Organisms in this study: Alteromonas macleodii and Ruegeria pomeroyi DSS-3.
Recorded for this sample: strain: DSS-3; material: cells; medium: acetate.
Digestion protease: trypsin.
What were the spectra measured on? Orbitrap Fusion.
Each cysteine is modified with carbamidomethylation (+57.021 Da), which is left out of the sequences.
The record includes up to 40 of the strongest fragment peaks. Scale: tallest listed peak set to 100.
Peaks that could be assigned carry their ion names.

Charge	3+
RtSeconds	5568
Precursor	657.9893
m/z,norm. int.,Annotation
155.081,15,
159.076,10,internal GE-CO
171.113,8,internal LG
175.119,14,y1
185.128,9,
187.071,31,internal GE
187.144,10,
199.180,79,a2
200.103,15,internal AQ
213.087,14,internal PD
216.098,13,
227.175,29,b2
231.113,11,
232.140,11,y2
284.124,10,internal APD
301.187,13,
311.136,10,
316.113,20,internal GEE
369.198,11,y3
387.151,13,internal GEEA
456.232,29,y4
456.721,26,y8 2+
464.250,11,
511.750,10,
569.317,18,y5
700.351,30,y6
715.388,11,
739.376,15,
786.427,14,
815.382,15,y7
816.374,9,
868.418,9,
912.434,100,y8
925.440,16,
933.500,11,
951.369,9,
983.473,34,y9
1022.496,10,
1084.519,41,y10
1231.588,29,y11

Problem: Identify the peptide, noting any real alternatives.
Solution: ILGEEAQFTAPDMLSHGR, confident

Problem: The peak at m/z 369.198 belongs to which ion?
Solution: m/z 369.198 is identified as y3, representing the last 3 residues (HGR), charge 1+.

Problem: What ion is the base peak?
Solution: It is y8 at m/z 912.434: the last 8 residues (PDMLSHGR), charge 1+.

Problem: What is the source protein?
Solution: Hydrolase, alpha/beta fold family (SPO3157, Q5LNP6, Ruegeria pomeroyi), residues 42 to 59.

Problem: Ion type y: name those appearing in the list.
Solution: y1, y2, y3, y4, y5, y6, y7, y8, y9, y10 and y11.